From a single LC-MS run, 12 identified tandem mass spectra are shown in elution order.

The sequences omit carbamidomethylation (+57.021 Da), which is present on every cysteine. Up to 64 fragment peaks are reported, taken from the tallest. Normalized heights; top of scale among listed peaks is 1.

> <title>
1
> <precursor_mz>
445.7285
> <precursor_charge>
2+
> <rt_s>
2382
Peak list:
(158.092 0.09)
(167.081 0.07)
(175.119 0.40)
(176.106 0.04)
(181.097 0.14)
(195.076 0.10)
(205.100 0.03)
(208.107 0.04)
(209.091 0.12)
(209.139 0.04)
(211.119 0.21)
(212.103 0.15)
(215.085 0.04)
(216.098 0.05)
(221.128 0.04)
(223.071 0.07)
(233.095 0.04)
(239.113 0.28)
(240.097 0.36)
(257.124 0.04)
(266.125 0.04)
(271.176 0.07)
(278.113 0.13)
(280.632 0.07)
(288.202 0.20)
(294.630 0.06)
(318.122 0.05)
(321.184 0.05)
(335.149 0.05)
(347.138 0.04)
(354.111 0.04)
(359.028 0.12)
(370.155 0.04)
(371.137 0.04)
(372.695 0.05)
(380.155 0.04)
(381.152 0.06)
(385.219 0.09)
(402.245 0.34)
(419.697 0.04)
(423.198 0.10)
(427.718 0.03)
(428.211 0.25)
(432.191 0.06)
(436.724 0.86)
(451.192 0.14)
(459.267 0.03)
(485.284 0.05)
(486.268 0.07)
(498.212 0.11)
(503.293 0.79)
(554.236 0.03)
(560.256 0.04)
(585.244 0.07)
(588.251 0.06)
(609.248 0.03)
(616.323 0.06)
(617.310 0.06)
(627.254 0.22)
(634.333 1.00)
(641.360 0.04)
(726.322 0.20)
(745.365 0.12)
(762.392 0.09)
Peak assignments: 158.092 [y1-NH3] | 175.119 [y1] | 205.100 [int(MT-CO)] | 215.085 [int(MT-H2O)] | 216.098 [int(TN)] | 233.095 [int(MT)] | 239.113 [b2-H2O] | 240.097 [b2-NH3] | 257.124 [b2] | 271.176 [y2-NH3] | 288.202 [y2] | 347.138 [int(MTN)] | 370.155 [b3-H2O] | 371.137 [b3-NH3] | 372.695 [y6-H2O++] | 385.219 [y3-NH3] | 402.245 [y3] | 436.724 [precursor-H2O++] | 485.284 [y4-H2O] | 486.268 [y4-NH3] | 503.293 [y4] | 585.244 [b5-H2O] | 616.323 [y5-H2O] | 617.310 [y5-NH3] | 634.333 [y5] | 745.365 [y6-NH3] | 762.392 [y6]
Candidate peptides: {"QQMTNLR": 0.99}

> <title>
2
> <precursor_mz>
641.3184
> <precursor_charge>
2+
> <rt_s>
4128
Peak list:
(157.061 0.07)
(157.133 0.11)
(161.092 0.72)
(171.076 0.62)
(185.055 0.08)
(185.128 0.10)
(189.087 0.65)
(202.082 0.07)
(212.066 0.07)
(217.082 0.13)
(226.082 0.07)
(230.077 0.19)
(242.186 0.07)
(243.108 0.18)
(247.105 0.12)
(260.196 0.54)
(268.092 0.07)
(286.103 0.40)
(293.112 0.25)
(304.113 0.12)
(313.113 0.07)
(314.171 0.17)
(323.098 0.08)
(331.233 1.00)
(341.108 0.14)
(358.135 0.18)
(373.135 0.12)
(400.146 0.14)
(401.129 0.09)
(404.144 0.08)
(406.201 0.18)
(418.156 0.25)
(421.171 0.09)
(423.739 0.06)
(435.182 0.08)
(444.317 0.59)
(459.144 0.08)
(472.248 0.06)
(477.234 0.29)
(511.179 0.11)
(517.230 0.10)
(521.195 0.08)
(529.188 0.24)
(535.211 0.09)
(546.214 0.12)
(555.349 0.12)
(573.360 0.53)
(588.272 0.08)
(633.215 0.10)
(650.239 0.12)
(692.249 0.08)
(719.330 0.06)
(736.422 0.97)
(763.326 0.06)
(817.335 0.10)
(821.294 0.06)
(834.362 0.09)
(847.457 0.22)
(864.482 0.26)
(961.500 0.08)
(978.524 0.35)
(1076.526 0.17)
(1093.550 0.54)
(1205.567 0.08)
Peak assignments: 157.133 [int(IA-CO)] | 161.092 [a2] | 171.076 [b2-H2O] | 185.128 [int(IA)] | 189.087 [b2] | 202.082 [int(DN-CO)] | 217.082 [int(TD)] | 230.077 [int(DN)] | 242.186 [y2-H2O] | 243.108 [int(NQ)] | 260.196 [y2] | 286.103 [b3-H2O] | 293.112 [int(YE)] | 304.113 [b3] | 314.171 [int(EIA)] | 331.233 [y3] | 358.135 [int(DNQ)] | 400.146 [b4-H2O] | 401.129 [b4-NH3] | 418.156 [b4] | 421.171 [int(QYE)] | 423.739 [y7-H2O++] | 444.317 [y4] | 477.234 [int(YEIA)] | 521.195 [int(DNQY)] | 529.188 [b5-NH3] | 535.211 [int(NQYE)] | 546.214 [b5] | 555.349 [y5-H2O] | 573.360 [y5] | 692.249 [b6-NH3] | 736.422 [y6] | 821.294 [b7-NH3] | 847.457 [y7-NH3] | 864.482 [y7] | 961.500 [y8-NH3] | 978.524 [y8] | 1076.526 [y9-NH3] | 1093.550 [y9]
Candidate peptides: {"STDNQYEIAIK": 0.99}

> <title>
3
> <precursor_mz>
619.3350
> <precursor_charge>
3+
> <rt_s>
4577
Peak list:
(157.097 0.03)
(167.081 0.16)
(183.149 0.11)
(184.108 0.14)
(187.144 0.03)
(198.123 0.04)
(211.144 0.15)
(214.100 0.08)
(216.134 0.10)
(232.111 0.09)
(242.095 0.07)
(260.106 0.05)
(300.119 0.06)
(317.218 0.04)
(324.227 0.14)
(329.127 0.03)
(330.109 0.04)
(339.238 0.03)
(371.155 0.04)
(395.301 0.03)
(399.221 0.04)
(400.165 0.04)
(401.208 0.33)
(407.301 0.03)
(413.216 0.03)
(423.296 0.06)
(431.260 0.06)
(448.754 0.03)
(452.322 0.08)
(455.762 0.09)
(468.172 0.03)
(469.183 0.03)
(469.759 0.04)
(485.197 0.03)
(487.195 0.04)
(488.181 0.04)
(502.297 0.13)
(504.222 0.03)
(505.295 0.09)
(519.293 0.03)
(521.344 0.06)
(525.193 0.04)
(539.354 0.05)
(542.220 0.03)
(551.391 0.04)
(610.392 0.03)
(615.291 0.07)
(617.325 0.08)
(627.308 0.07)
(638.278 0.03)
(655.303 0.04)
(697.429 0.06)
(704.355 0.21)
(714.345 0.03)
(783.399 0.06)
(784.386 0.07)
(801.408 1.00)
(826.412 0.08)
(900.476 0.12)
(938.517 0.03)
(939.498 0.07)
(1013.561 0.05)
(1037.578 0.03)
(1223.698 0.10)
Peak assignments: 183.149 [int(PL-CO)] | 211.144 [int(PL)] | 216.134 [y4++] | 232.111 [a2] | 242.095 [b2-H2O] | 260.106 [b2] | 300.119 [int(PSD)] | 317.218 [y3] | 324.227 [int(PLL)] | 329.127 [b3-H2O] | 330.109 [b3-NH3] | 339.238 [int(KPL)] | 371.155 [int(PSDA)] | 400.165 [b4-H2O] | 401.208 [y8++] | 413.216 [b8-H2O++] | 423.296 [int(PLLV)] | 431.260 [y4] | 452.322 [int(KPLL)] | 469.759 [b9-H2O++] | 485.197 [int(PSDAN)] | 487.195 [b5-H2O] | 488.181 [b5-NH3] | 502.297 [y5] | 519.293 [b10-H2O++] | 542.220 [int(PSDANG)] | 615.291 [b6-H2O] | 617.325 [y6] | 704.355 [y7] | 783.399 [y8-H2O] | 784.386 [y8-NH3] | 801.408 [y8] | 826.412 [b8-NH3] | 900.476 [y9] | 938.517 [b9-H2O] | 939.498 [b9-NH3] | 1013.561 [y10] | 1037.578 [b10-H2O] | 1223.698 [y12]
Candidate peptides: {"QMSASKPLLVPSDANGLK": 0.99}

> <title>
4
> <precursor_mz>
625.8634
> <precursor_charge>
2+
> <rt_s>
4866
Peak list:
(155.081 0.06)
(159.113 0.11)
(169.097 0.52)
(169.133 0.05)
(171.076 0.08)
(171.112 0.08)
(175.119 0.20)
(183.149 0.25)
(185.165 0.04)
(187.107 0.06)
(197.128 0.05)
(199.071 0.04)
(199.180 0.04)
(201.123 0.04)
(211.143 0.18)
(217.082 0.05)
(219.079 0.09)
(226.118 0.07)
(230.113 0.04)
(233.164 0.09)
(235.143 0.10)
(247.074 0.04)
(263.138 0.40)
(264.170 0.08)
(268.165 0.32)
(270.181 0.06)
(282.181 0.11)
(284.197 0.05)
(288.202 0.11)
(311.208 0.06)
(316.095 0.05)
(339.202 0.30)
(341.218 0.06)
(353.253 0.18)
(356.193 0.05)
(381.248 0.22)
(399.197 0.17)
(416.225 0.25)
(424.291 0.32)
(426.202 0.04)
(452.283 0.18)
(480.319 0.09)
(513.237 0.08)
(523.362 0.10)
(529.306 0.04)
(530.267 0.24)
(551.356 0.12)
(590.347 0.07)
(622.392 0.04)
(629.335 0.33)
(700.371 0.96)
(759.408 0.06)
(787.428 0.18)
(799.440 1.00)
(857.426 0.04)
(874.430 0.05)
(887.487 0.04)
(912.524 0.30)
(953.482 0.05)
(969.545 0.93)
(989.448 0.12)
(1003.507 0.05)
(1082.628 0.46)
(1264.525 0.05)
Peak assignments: 155.081 [int(PG)] | 169.097 [b2] | 171.112 [int(LG)] | 175.119 [y1] | 183.149 [int(PL-CO)] | 211.143 [int(PL)] | 264.170 [b3-H2O] | 268.165 [int(PLG)] | 270.181 [int(GLV)] | 282.181 [b3] | 284.197 [int(LGL)] | 311.208 [a4] | 339.202 [b4] | 341.218 [int(GLVA)] | 381.248 [int(PLGL)] | 399.197 [y4-NH3] | 416.225 [y4] | 424.291 [a5] | 452.283 [b5] | 480.319 [int(PLGLV)] | 513.237 [y5-NH3] | 523.362 [a6] | 530.267 [y5] | 551.356 [b6] | 590.347 [y12++] | 622.392 [b7] | 629.335 [y6] | 700.371 [y7] | 799.440 [y8] | 912.524 [y9] | 969.545 [y10] | 1082.628 [y11]
Candidate peptides: {"APLGLVAVNPGSR": 0.99}

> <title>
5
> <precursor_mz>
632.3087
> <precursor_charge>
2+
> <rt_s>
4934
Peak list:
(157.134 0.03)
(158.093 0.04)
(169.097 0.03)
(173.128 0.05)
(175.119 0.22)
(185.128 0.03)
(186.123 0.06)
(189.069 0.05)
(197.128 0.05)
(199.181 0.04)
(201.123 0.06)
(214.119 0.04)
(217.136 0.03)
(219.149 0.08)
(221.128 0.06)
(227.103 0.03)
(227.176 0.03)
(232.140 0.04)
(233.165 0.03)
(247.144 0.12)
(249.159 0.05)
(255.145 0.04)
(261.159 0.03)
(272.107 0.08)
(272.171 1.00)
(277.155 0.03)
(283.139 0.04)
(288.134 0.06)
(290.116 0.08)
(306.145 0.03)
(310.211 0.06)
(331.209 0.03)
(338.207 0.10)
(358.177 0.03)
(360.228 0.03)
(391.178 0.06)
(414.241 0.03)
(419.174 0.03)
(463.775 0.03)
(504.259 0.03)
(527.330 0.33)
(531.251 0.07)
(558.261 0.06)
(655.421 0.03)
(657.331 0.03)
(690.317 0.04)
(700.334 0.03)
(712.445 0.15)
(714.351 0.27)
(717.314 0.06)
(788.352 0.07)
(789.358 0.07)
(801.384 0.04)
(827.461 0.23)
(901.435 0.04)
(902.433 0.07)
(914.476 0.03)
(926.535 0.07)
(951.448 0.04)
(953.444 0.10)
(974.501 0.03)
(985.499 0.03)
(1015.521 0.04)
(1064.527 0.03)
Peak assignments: 158.093 [y1-NH3] | 175.119 [y1] | 189.069 [b2] | 214.119 [int(GVG)] | 255.145 [y2-NH3] | 272.107 [b3-H2O] | 272.171 [y2] | 288.134 [int(GTF-H2O)] | 290.116 [b3] | 306.145 [int(GTF)] | 419.174 [b4-H2O] | 558.261 [y5] | 657.331 [y6] | 714.351 [y7] | 974.501 [y9]
Candidate peptides: {"MGTFLGVGNDPR": 0.99}
Probable co-eluting peptide: VFILAGEPSGDR, 2+, precursor 630.83. Ions: 247.144 [b2] | 360.228 [b3] | 531.251 [y5] | 717.314 [y7] | 788.352 [y8] | 827.461 [b8] | 901.435 [y9]

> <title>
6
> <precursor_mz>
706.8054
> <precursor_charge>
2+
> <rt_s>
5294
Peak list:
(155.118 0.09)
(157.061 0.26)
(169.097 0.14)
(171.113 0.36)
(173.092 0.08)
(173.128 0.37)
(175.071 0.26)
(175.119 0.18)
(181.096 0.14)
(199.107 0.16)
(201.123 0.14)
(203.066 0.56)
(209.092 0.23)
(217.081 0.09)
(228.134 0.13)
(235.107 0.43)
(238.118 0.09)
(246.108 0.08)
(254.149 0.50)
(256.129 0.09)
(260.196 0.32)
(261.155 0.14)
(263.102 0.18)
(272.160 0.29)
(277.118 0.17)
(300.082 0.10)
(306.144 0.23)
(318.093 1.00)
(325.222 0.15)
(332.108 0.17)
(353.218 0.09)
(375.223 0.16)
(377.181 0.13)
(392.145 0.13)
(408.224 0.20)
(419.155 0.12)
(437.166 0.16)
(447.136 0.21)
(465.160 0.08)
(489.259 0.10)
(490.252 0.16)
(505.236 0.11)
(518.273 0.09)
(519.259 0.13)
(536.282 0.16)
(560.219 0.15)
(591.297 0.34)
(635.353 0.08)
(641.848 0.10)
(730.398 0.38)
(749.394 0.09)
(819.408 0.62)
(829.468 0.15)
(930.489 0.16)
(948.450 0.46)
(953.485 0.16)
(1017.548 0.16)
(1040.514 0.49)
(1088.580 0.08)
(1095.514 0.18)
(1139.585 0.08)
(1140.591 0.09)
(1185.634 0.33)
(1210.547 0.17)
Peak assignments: 175.071 [a2] | 203.066 [b2] | 260.196 [y2] | 300.082 [b3-H2O] | 318.093 [b3] | 332.108 [int(DTD)] | 375.223 [y3] | 392.145 [int(DFE)] | 437.166 [a4] | 447.136 [int(DTDD)] | 465.160 [b4] | 490.252 [y4] | 591.297 [y5] | 819.408 [y7] | 948.450 [y8] | 1095.514 [y9] | 1210.547 [y10]
Candidate peptides: {"SDDFELDTDDLK": 0.99}
Probable co-eluting peptide: VATVSGFNVQFNK, 2+, precursor 705.87. Ions: 171.113 [b2] | 261.155 [y2] | 272.160 [b3] | 408.224 [y3] | 536.282 [y4] | 635.353 [y5] | 749.394 [y6] | 953.485 [y8] | 1040.514 [y9] | 1139.585 [y10]

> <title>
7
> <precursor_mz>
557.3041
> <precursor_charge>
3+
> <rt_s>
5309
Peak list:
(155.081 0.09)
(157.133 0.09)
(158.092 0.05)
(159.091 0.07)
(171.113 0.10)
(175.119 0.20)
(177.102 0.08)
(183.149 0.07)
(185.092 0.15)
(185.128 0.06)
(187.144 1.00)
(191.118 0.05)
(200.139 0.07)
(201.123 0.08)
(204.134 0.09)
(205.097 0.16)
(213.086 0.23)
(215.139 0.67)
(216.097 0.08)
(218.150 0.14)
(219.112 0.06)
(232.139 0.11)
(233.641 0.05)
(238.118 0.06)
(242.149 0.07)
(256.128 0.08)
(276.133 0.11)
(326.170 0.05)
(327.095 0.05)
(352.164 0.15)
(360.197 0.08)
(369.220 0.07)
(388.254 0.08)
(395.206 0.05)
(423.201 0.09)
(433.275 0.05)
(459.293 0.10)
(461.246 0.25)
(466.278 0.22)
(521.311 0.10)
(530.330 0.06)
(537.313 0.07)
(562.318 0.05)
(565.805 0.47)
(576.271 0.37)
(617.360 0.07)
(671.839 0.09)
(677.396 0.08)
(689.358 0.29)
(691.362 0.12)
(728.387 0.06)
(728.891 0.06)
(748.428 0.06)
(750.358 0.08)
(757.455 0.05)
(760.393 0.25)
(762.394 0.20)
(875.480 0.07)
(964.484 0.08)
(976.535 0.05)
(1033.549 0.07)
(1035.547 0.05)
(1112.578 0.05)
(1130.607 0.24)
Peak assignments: 187.144 [a2] | 204.134 [y2] | 215.139 [b2] | 238.118 [int(PGT-H2O)] | 256.128 [int(PGT)] | 326.170 [int(LPD)] | 433.275 [y4] | 562.318 [y5] | 565.805 [y11++] | 671.839 [y13++] | 691.362 [y6] | 728.387 [y14++] | 728.891 [y14++ M+1] | 762.394 [y7] | 875.480 [y8] | 976.535 [y9] | 1033.549 [y10] | 1130.607 [y11]
Candidate peptides: {"TLLPDPGTLAEETKGK": 0.99}

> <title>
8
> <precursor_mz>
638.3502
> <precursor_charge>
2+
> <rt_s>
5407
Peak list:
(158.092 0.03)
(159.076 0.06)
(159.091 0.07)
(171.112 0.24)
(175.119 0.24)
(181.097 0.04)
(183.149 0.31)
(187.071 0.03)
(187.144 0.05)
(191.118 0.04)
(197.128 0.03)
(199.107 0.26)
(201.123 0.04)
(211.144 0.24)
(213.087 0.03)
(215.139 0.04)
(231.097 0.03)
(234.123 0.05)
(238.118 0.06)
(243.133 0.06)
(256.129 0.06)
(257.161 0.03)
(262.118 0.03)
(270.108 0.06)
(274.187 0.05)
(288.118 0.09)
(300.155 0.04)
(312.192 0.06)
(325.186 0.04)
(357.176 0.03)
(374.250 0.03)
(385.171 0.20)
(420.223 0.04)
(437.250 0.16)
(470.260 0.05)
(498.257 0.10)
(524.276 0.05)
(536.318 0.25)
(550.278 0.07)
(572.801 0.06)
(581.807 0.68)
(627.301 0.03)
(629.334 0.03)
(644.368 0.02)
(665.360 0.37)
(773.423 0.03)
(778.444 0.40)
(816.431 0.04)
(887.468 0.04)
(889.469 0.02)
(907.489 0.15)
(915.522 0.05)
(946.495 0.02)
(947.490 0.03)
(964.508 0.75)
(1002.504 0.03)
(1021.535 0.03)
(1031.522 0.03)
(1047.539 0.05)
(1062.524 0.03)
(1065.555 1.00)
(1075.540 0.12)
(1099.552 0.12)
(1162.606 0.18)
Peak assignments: 158.092 [y1-NH3] | 159.076 [int(TG)] | 171.112 [int(PT-CO)] | 175.119 [y1] | 181.097 [int(PT-H2O)] | 183.149 [a2] | 187.071 [int(GE)] | 199.107 [int(PT)] | 211.144 [b2] | 215.139 [int(EI-CO)] | 238.118 [int(PTG-H2O)] | 243.133 [int(EI)] | 256.129 [int(PTG)] | 257.161 [y2-NH3] | 270.108 [int(TGE-H2O)] | 274.187 [y2] | 288.118 [int(TGE)] | 300.155 [int(GEI)] | 312.192 [b3] | 385.171 [int(PTGE)] | 420.223 [y3-NH3] | 437.250 [y3] | 470.260 [a5] | 498.257 [b5] | 524.276 [y9-H2O++] | 536.318 [y4] | 572.801 [y10-H2O++] | 581.807 [y10++] | 627.301 [int(PTGEIE)] | 665.360 [y5] | 778.444 [y6] | 889.469 [y7-H2O] | 907.489 [y7] | 946.495 [y8-H2O] | 947.490 [y8-NH3] | 964.508 [y8] | 1002.504 [b9] | 1047.539 [y9-H2O] | 1065.555 [y9] | 1162.606 [y10]
Candidate peptides: {"LPTGEIEVYVR": 0.99}

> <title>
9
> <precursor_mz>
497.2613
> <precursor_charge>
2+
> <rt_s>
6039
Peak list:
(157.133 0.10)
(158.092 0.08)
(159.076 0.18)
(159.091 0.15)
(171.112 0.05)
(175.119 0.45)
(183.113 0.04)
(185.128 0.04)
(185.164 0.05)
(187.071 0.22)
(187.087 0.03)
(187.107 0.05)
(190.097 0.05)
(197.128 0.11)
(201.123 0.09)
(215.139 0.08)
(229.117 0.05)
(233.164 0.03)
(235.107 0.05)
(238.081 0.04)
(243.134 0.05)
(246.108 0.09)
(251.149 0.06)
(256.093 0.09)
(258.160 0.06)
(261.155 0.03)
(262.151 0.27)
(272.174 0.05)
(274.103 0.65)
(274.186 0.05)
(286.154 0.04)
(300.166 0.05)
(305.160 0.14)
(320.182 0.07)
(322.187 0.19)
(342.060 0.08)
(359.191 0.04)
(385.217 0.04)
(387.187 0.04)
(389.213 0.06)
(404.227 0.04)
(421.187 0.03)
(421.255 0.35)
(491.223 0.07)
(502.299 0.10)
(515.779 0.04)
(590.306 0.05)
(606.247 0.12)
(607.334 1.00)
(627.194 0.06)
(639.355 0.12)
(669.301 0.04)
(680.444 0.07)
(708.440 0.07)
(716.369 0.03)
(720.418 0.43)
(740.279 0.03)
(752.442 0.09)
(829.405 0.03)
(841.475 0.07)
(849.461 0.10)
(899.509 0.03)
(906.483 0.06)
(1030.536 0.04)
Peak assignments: 158.092 [y1-NH3] | 159.076 [int(GE-CO)] | 159.091 [W immonium] | 175.119 [y1] | 187.071 [int(GE)] | 215.139 [int(EI-CO)] | 243.134 [int(EI)] | 246.108 [a3] | 256.093 [b3-H2O] | 258.160 [int(WV-CO)] | 274.103 [b3] | 286.154 [int(WV)] | 305.160 [y2-NH3] | 322.187 [y2] | 359.191 [a4] | 387.187 [b4] | 404.227 [y3-NH3] | 421.255 [y3] | 590.306 [y4-NH3] | 607.334 [y4] | 720.418 [y5] | 849.461 [y6] | 906.483 [y7]
Candidate peptides: {"SGEIWVFR": 0.99}

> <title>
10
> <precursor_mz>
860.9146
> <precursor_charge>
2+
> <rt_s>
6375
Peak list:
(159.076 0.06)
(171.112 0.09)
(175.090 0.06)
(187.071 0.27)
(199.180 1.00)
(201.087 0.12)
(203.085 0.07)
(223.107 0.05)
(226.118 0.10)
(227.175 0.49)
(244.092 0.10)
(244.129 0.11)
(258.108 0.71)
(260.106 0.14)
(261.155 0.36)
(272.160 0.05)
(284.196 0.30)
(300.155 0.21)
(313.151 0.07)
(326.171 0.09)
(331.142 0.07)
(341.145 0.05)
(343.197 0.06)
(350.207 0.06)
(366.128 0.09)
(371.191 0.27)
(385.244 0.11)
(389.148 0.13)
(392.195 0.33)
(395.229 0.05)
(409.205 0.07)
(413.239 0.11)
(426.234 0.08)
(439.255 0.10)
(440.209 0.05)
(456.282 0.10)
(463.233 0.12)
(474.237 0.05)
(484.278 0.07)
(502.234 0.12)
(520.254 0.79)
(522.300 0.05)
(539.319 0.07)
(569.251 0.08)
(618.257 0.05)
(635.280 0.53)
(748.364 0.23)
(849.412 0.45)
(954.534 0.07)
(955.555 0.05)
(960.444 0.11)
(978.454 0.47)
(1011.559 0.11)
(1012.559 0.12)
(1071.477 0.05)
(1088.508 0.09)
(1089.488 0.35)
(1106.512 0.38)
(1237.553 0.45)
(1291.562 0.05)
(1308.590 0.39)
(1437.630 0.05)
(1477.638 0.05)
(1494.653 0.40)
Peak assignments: 159.076 [int(GE-CO)] | 171.112 [int(LG)] | 175.090 [int(AM-CO)] | 187.071 [int(GE)] | 199.180 [a2] | 201.087 [int(EA)] | 203.085 [int(AM)] | 227.175 [b2] | 244.092 [int(DGA)] | 244.129 [y2-NH3] | 258.108 [int(QE)] | 260.106 [int(MQ)] | 261.155 [y2] | 284.196 [b3] | 300.155 [int(LGE)] | 331.142 [int(AMQ)] | 371.191 [int(LGEA)] | 385.244 [a4] | 389.148 [int(MQE)] | 392.195 [y3] | 395.229 [b4-H2O] | 413.239 [b4] | 456.282 [a5] | 463.233 [y4] | 484.278 [b5] | 520.254 [y5] | 618.257 [y6-NH3] | 635.280 [y6] | 748.364 [y7] | 849.412 [y8] | 960.444 [y9-H2O] | 978.454 [y9] | 1088.508 [y10-H2O] | 1089.488 [y10-NH3] | 1106.512 [y10] | 1237.553 [y11] | 1291.562 [y12-NH3] | 1308.590 [y12] | 1437.630 [y13] | 1477.638 [y14-NH3] | 1494.653 [y14]
Candidate peptides: {"LLGEAMQETIDGAMNK": 0.99}

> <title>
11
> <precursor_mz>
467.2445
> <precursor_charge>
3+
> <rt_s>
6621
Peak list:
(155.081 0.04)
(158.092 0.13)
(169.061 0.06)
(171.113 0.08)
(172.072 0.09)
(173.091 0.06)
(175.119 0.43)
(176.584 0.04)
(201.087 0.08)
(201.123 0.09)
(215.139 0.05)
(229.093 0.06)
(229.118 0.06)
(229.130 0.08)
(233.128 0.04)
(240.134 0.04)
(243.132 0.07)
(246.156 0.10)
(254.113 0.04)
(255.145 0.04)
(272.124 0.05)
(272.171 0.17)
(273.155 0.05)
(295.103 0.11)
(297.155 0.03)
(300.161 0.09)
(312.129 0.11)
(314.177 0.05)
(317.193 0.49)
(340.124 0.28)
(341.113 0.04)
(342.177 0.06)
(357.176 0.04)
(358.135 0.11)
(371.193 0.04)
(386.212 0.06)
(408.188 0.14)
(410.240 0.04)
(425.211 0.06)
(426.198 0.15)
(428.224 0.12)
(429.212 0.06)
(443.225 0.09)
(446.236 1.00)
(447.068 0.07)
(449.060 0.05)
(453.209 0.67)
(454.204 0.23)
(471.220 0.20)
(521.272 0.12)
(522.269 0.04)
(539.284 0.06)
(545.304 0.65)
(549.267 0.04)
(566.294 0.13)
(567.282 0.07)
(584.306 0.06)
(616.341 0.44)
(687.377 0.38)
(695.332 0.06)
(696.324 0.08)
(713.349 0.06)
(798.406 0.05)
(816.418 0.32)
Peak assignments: 158.092 [y1-NH3] | 169.061 [b2-H2O] | 171.113 [int(AV)] | 172.072 [int(GN)] | 173.091 [int(EA-CO)] | 175.119 [y1] | 201.087 [int(EA)] | 201.123 [int(VE-CO)] | 215.139 [int(LE-CO)] | 229.093 [int(GGN)] | 229.118 [int(VE)] | 229.130 [y2-NH3] | 243.132 [int(LE)] | 246.156 [y2] | 254.113 [int(EAA-H2O)] | 272.124 [int(EAA)] | 273.155 [y5++] | 317.193 [y3] | 340.124 [b4-H2O] | 341.113 [b4-NH3] | 342.177 [int(GGNL)] | 358.135 [b4] | 371.193 [int(EAAV)] | 428.224 [y4-H2O] | 429.212 [y4-NH3] | 443.225 [a5] | 446.236 [y4] | 453.209 [b5-H2O] | 471.220 [b5] | 545.304 [y5] | 566.294 [b6-H2O] | 567.282 [b6-NH3] | 584.306 [b6] | 616.341 [y6] | 687.377 [y7] | 695.332 [b7-H2O] | 696.324 [b7-NH3] | 713.349 [b7] | 798.406 [y8-H2O] | 816.418 [y8]
Candidate peptides: {"EGGNLLEAAVEAAR": 0.99}

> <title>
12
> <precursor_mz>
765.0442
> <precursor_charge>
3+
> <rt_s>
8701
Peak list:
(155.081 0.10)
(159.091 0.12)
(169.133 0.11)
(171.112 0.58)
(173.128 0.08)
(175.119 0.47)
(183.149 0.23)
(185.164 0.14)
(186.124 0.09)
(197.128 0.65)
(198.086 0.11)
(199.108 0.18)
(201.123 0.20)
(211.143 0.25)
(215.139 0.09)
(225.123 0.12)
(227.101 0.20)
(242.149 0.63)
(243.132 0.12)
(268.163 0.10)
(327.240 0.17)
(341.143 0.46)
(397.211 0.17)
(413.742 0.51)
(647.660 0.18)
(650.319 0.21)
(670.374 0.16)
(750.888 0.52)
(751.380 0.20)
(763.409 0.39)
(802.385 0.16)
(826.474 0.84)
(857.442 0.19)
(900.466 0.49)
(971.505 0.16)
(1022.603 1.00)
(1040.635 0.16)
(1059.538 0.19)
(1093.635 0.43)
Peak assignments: 159.091 [W immonium] | 175.119 [y1] | 197.128 [a2] | 225.123 [b2] | 341.143 [int(PEN)] | 650.319 [y5] | 750.888 [y12++] | 763.409 [y6] | 857.442 [y14++] | 900.466 [y7]
Candidate peptides: {"[Gln->pyro-Glu]-QLEPENVLEATWHLEQAFR": 0.90}
Probable co-eluting peptide: VAALLSGDVDFIAPVPPTDLKR, 3+, precursor 765.43. Ions: 171.112 [b2] | 242.149 [b3] | 826.474 [y7] | 1022.603 [y9] | 1093.635 [y10]

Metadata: The study's record names Alteromonas macleodii and Ruegeria pomeroyi DSS-3. The sample: strain: DSS-3; material: cells; medium: acetate. The peptides result from digestion with trypsin. The peptides were measured on Orbitrap Fusion.